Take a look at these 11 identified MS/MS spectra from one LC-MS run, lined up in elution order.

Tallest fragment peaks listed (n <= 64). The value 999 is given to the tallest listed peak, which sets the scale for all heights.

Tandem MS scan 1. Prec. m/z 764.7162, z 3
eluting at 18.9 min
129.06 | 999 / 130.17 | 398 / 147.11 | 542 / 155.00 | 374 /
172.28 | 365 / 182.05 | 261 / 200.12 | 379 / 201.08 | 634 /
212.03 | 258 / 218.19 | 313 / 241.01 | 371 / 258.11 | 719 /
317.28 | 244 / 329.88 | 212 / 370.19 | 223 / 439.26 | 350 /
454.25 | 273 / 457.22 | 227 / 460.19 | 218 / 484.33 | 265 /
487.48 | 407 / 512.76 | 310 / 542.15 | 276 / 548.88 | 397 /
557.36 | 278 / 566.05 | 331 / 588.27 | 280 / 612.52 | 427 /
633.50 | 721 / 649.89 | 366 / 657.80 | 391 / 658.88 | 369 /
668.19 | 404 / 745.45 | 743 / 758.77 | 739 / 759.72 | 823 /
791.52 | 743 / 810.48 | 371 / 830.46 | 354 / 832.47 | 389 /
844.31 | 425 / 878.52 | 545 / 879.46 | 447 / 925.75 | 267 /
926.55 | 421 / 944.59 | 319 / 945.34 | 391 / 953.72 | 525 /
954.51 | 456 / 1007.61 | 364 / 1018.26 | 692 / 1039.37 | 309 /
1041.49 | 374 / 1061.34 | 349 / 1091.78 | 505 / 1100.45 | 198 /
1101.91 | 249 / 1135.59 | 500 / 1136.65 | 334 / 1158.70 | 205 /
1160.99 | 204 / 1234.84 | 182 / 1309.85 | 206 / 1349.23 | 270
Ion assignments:
y8: 791.52
parent-H2O³⁺: 758.77
y6: 633.50
b2: 258.11
y19²⁺: 1018.26
y9: 878.52
y1: 147.11
y18²⁺: 953.72
y11: 1135.59
b15²⁺: 830.46
y11 M+1: 1136.65
y3: 317.28
b4-NH3: 457.22
b3-NH3: 370.19
y12: 1234.84
Likeliest peptide: QEESSLKQQVEQSSASQTGIK
ID confidence: high

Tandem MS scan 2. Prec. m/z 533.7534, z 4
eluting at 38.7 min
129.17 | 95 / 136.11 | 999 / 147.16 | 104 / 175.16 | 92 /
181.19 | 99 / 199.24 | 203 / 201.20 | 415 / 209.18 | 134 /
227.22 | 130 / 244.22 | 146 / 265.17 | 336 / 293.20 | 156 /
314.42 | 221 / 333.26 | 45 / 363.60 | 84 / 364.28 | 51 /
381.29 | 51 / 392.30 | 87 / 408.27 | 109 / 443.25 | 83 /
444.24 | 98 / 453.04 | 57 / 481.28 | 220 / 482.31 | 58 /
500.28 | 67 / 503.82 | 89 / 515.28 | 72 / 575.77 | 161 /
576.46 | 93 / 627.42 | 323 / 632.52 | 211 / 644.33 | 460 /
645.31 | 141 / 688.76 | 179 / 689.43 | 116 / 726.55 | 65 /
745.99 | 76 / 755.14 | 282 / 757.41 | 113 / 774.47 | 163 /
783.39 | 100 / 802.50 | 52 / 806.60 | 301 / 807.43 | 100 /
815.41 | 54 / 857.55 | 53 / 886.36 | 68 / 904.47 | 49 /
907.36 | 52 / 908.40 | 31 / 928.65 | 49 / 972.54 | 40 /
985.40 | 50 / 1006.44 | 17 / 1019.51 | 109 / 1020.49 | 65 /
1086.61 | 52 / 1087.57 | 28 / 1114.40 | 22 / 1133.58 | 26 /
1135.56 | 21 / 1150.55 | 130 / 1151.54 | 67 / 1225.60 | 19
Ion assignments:
imm(Y): 136.11
a2: 265.17
y5: 627.42
y14²⁺: 806.60
y13²⁺: 755.14
y5²⁺: 314.42
y15³⁺: 575.77
b2: 293.20
b3: 408.27
b2²⁺: 147.16
y1: 175.16
y13³⁺: 503.82
y13-H2O²⁺: 745.99
y6: 726.55
y9: 1086.61
y17²⁺: 985.40
y8: 972.54
y9 M+1: 1087.57
Likeliest peptide: YEDICPSTHNMDVPNIKR
ID confidence: fairly high

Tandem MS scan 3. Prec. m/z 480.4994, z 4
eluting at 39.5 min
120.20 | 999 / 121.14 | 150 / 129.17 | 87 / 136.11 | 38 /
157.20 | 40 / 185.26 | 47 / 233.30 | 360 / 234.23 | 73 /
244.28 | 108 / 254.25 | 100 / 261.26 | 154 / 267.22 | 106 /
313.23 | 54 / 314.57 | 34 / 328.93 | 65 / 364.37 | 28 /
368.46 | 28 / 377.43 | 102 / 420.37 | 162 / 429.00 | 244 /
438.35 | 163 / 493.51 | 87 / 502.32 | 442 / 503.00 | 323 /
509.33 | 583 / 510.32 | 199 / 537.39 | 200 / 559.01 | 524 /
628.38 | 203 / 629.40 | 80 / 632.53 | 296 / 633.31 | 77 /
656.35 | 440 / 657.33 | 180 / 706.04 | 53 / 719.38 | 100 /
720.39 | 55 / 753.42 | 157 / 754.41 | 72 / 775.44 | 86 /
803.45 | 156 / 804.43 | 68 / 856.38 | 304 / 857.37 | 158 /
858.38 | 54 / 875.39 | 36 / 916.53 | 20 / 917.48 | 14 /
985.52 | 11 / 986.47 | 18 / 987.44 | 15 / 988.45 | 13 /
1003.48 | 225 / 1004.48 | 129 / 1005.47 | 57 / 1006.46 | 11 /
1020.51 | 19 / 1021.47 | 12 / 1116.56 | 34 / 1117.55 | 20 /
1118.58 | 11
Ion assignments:
imm(F): 120.20
b5: 509.33
y9²⁺: 559.01
y8²⁺: 502.32
b6: 656.35
y7: 856.38
y10²⁺: 632.53
y7²⁺: 429.00
y8: 1003.48
a6: 628.38
y4: 537.39
b5 M+1: 510.32
b6 M+1: 657.33
b4: 438.35
y7 M+1: 857.37
y6: 753.42
b7: 803.45
y8 M+1: 1004.48
y2: 244.28
y6²⁺: 377.43
b2: 254.25
y8-H2O²⁺: 493.51
a1 or y1-H2O: 129.17
a7: 775.44
y6 M+1: 754.41
b7 M+1: 804.43
b6²⁺: 328.93
y11²⁺: 706.04
y9: 1116.56
y9 M+1: 1117.55
b8: 916.53
b8 M+1: 917.48
Likeliest peptide: RPPSAFFLFCSEHRPK
ID confidence: fairly high

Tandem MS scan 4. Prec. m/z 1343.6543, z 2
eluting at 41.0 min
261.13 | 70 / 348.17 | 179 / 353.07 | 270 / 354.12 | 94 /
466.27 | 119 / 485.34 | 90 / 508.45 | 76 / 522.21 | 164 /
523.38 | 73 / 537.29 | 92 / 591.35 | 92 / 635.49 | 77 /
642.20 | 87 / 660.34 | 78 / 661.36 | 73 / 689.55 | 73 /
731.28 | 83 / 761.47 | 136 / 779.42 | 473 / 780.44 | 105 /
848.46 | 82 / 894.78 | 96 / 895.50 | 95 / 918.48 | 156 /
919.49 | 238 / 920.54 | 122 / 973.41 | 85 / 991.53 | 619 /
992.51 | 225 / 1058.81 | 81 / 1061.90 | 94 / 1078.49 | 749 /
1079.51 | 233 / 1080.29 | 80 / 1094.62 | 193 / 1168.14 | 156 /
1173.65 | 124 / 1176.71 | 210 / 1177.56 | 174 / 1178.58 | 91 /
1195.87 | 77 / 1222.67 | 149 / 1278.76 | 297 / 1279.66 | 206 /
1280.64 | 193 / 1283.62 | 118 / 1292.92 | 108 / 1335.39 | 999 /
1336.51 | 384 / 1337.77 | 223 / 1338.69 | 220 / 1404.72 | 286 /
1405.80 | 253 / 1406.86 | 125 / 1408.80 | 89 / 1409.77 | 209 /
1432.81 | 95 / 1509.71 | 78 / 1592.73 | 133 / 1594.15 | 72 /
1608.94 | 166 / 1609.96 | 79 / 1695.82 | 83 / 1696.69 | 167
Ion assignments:
y12: 1078.49
y11: 991.53
y9: 779.42
y14: 1278.76
b3: 353.07
y12 M+1: 1079.51
y11 M+1: 992.51
y14 M+1: 1279.66
b10: 1094.62
y4: 348.17
y13: 1177.56
b15: 1608.94
y6: 522.21
b7: 761.47
y17: 1592.73
b4: 466.27
y9 M+1: 780.44
b3 M+1: 354.12
y13 M+1: 1178.58
b13: 1408.80
y11-H2O: 973.41
b16: 1695.82
b16²⁺: 848.46
b15 M+1: 1609.96
b6: 660.34
b14: 1509.71
y7: 635.49
y15²⁺: 689.55
y3: 261.13
Likeliest peptide: TNHIGHTGYLNTVTVSPDGSLCASGGK
ID confidence: fairly high

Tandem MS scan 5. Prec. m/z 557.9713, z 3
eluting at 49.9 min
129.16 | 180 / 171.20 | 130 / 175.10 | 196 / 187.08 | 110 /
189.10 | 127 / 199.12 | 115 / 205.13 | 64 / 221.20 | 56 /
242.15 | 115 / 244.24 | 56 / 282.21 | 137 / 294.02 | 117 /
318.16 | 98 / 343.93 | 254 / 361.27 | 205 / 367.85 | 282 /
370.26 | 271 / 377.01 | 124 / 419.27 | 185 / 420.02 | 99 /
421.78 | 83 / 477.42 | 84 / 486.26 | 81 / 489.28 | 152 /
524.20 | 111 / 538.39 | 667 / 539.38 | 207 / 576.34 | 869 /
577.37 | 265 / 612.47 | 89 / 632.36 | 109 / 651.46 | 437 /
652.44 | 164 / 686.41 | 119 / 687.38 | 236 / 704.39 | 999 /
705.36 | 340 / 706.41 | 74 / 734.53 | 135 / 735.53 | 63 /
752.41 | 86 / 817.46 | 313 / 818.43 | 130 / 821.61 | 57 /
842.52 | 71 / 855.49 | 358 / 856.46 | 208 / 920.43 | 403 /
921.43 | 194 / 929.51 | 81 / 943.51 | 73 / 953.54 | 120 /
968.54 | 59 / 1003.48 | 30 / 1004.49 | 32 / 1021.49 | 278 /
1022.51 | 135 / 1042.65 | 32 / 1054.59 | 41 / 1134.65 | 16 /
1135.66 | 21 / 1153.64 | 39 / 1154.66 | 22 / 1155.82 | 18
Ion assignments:
y5: 704.39
y4: 576.34
b5: 538.39
b6: 651.46
y7: 920.43
b8: 855.49
y5 M+1: 705.36
y6: 817.46
b7-H2O²⁺: 367.85
y8: 1021.49
b3: 370.26
y4 M+1: 577.37
y5-NH3: 687.38
b8 M+1: 856.46
b5 M+1: 539.38
y2: 361.27
y1: 175.10
y7 M+1: 921.43
b8-H2O²⁺: 419.27
b2²⁺: 129.16
b6 M+1: 652.44
y3: 489.28
b7-H2O: 734.53
y8 M+1: 1022.51
y6 M+1: 818.43
b7²⁺: 377.01
y5-H2O: 686.41
b7: 752.41
b7-H2O M+1: 735.53
b9: 968.54
y8-NH3: 1004.49
y8-H2O: 1003.48
y9: 1134.65
Likeliest peptide: KQIPAITCIQSQWR
ID confidence: fairly high

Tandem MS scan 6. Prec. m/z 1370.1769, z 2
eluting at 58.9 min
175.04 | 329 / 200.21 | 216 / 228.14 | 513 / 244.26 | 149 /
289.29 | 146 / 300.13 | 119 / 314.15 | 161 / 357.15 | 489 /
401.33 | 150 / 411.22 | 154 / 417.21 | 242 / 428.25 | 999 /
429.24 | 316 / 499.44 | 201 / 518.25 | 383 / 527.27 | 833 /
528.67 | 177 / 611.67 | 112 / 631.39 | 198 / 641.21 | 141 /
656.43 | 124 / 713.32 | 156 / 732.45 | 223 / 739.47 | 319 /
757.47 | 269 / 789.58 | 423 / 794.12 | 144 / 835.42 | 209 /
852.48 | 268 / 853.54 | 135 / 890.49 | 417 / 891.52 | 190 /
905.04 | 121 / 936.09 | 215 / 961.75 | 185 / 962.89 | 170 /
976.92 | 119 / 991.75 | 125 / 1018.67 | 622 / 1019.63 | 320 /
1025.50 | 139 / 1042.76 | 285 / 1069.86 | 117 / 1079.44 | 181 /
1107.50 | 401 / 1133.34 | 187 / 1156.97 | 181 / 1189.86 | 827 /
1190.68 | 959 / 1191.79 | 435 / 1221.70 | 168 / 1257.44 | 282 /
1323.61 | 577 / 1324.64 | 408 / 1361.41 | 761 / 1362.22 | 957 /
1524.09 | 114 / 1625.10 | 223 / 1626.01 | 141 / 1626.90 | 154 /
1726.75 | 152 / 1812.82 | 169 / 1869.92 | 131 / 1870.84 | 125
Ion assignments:
b4: 428.25
b5: 527.27
parent-H2O²⁺: 1361.41
y9: 1018.67
y12: 1323.61
b2: 228.14
b3: 357.15
y7: 789.58
y8: 890.49
y12 M+1: 1324.64
y21²⁺: 1107.50
y4: 518.25
y1: 175.04
y9 M+1: 1019.63
b4 M+1: 429.24
y20²⁺: 1042.76
b7: 757.47
b8-H2O: 852.48
y3: 417.21
y6: 732.45
a2: 200.21
y5: 631.39
y8 M+1: 891.52
y17: 1812.82
b4-NH3: 411.22
y2: 289.29
b8-H2O M+1: 853.54
y18: 1869.92
y18 M+1: 1870.84
b6: 656.43
Likeliest peptide: NLEAVETLGSTSTICSDKTGTLTQNR
ID confidence: fairly high

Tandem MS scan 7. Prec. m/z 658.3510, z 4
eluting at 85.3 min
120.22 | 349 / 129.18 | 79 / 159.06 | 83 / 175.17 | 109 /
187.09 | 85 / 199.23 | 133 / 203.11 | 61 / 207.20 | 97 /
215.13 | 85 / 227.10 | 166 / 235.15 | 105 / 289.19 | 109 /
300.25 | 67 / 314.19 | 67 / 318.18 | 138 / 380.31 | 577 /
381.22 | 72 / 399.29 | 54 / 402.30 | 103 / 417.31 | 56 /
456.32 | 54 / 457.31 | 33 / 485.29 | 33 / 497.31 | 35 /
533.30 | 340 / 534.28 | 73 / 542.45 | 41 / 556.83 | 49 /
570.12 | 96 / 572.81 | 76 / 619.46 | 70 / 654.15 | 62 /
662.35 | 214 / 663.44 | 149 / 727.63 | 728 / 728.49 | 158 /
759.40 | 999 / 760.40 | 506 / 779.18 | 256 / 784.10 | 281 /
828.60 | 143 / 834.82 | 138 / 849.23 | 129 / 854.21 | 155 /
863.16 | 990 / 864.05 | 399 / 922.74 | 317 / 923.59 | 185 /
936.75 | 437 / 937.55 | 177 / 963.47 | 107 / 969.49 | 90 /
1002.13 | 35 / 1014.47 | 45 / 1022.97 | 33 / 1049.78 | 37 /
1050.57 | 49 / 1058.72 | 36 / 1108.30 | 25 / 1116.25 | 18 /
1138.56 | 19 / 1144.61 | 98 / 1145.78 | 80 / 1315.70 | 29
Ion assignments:
y7: 759.40
b17²⁺: 863.16
b14²⁺: 727.63
y7²⁺: 380.31
y7 M+1: 760.40
b18²⁺: 936.75
imm(F): 120.22
y5: 533.30
b15²⁺: 784.10
y6: 662.35
b17-H2O²⁺ or y24³⁺: 854.21
b16²⁺: 834.82
y3: 289.19
y1: 175.17
y9: 963.47
y4: 402.30
b11²⁺: 570.12
y2-NH3: 215.13
y5 M+1: 534.28
b12²⁺: 619.46
b4: 456.32
b16³⁺: 556.83
b20²⁺: 1049.78
b11: 1138.56
Likeliest peptide: ALRDAGLAVRDVSELTGFPEMLGGR
ID confidence: high

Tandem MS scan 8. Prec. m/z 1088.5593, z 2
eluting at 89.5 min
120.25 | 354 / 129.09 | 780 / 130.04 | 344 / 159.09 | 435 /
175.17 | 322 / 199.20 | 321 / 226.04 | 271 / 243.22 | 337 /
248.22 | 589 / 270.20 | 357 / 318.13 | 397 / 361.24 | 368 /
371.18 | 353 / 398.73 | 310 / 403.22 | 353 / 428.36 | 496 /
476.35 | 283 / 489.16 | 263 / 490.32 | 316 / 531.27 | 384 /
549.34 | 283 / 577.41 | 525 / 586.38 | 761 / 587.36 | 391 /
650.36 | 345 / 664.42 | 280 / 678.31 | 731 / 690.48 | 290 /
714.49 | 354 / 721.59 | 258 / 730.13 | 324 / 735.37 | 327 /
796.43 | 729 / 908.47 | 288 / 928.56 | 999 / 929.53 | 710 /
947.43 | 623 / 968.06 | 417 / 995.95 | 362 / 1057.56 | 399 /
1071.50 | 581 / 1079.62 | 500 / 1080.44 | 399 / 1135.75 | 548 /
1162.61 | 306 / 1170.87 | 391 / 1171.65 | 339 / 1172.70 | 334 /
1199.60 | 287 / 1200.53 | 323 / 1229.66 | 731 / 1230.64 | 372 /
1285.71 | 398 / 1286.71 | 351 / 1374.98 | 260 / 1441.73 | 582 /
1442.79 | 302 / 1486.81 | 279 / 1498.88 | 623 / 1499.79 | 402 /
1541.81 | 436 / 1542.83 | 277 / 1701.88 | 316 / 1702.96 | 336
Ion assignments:
y1-H2O: 129.09
b5: 678.31
y12: 1229.66
y15: 1498.88
b8: 947.43
y2: 248.22
y14: 1441.73
y10: 1071.50
y5: 577.41
parent-H2O²⁺: 1079.62
b3: 428.36
imm(W): 159.09
y18²⁺: 968.06
y15 M+1: 1499.79
b4: 531.27
y12 M+1: 1230.64
y3: 361.24
imm(F): 120.25
b6: 735.37
b11: 1162.61
y14 M+1: 1442.79
y6: 690.48
b17²⁺: 908.47
y4: 476.35
b14: 1486.81
y14²⁺: 721.59
Likeliest peptide: KIWCFGPDGTGPNILTDITK
ID confidence: fairly high

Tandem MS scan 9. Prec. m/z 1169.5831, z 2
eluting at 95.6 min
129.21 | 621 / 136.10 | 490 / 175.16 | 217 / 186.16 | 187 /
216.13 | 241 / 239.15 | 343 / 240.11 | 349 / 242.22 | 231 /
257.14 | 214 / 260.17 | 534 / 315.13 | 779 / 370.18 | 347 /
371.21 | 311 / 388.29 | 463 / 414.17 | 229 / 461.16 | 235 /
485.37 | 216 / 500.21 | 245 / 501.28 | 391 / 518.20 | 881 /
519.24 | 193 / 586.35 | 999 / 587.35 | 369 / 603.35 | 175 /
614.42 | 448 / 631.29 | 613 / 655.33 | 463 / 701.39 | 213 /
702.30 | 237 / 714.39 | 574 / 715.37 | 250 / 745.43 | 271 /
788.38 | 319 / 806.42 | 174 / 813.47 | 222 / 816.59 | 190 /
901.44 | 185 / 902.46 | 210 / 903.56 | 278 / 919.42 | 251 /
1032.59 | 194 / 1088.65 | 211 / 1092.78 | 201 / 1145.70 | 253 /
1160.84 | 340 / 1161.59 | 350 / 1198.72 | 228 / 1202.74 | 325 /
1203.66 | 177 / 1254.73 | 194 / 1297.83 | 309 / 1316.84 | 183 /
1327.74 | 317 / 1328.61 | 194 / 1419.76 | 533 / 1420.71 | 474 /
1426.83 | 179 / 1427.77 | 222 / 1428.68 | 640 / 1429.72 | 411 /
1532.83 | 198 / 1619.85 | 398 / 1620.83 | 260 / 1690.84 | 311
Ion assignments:
b5-NH3: 518.20
b3: 315.13
b6-NH3: 631.29
y2: 260.17
y15: 1419.76
imm(Y): 136.10
y15 M+1: 1420.71
y3: 388.29
y5: 614.42
y17: 1619.85
y4: 501.28
y3-H2O: 370.18
parent-H2O²⁺: 1160.84
y13: 1202.74
b8-H2O: 788.38
y18: 1690.84
y8: 903.56
y6: 745.43
y17 M+1: 1620.83
y12: 1145.70
b9: 919.42
b7-NH3: 702.30
b4-NH3: 461.16
y2-H2O: 242.22
b7-H2O: 701.39
y11: 1088.65
b9-NH3: 902.46
y16: 1532.83
b5-NH3 M+1: 519.24
y7: 816.59
b2: 186.16
b9-H2O: 901.44
y14: 1316.84
y13 M+1: 1203.66
b8: 806.42
Likeliest peptide: QGEYGLASICNGGGGASAMLIQKL
ID confidence: fairly high

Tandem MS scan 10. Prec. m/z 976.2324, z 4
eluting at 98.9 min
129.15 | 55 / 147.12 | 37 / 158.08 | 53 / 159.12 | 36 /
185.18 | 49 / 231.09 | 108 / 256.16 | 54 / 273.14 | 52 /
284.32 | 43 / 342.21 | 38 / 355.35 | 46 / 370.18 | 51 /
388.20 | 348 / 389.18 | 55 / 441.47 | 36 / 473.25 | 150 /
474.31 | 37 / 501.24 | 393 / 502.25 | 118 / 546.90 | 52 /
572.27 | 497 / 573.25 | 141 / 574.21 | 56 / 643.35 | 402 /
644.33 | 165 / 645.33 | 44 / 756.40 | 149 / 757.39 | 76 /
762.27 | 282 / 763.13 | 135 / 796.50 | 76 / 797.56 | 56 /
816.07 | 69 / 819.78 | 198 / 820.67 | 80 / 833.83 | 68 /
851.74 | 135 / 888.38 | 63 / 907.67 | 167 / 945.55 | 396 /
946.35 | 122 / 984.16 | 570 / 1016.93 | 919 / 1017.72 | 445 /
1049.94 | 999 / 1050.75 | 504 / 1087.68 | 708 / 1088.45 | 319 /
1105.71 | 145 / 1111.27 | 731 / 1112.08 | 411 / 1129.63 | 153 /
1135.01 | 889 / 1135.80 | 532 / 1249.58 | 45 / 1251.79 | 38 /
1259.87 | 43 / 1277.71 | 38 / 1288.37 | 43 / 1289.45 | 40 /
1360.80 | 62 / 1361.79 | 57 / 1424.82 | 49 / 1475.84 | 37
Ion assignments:
y31³⁺: 1049.94
y30³⁺: 1016.93
y34³⁺: 1135.01
y33³⁺: 1111.27
y32³⁺: 1087.68
b5: 572.27
b6: 643.35
y28³⁺: 945.55
b4: 501.24
b3: 388.20
y22³⁺ or y14²⁺: 762.27
y15²⁺: 819.78
b6 M+1: 644.33
a4: 473.25
b7: 756.40
b5 M+1: 573.25
b4 M+1: 502.25
y23³⁺: 796.50
b7 M+1: 757.39
b3 M+1: 389.18
b1: 158.08
b2: 273.14
b3-H2O: 370.18
y25²⁺: 1288.37
y24²⁺: 1259.87
y8²⁺: 441.47
Likeliest peptide: [+42.0106]-DDDIAALVVDNGSGMCKAGFAGDDAPRAVFPSIVGRPR
ID confidence: fairly high

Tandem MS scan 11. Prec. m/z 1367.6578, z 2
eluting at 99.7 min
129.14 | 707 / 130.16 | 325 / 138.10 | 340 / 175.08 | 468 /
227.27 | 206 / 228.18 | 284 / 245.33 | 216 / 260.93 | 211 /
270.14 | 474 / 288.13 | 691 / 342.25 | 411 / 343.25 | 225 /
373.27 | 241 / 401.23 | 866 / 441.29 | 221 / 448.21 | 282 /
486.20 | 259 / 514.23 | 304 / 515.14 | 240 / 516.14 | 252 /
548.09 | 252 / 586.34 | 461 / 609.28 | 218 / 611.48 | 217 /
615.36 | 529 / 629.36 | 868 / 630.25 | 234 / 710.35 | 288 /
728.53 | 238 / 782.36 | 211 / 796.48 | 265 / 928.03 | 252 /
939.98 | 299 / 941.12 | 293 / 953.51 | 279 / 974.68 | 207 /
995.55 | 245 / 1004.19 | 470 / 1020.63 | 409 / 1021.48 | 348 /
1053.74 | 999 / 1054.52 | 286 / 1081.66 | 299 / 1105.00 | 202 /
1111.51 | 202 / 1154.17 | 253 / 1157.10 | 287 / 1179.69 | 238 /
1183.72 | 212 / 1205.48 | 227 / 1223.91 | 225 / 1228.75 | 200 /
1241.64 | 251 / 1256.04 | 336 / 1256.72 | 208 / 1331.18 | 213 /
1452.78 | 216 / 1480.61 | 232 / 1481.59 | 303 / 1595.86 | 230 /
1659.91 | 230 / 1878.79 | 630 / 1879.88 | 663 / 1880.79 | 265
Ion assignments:
y18²⁺: 1053.74
b6: 629.36
b4: 401.23
b3: 288.13
y16 M+1: 1879.88
y16: 1878.79
b3-H2O: 270.14
y17²⁺: 1004.19
y1 or b2: 175.08
y9: 1020.63
b5: 514.23
y16²⁺: 939.98
b7-H2O: 710.35
y4: 448.21
b9: 953.51
a4: 373.27
b7: 728.53
b21²⁺: 1179.69
b6 M+1: 630.25
y13: 1480.61
y14: 1595.86
b6-H2O: 611.48
Likeliest peptide: SSILLDVKPWDDETDMAQLEACVR
ID confidence: fairly high

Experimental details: The material is from Homo sapiens. Recorded for this sample: strain: HEK; material: cell lysate; extract: GFP-Trap immunoprecipitation, on-bead trypsin/LysC digest; time: 2 days after transfection. The protease here was trypsin. The instrument in this experiment was Orbitrap Fusion; ions were fragmented by HCD. Fragment tolerance: 0.5 m/z.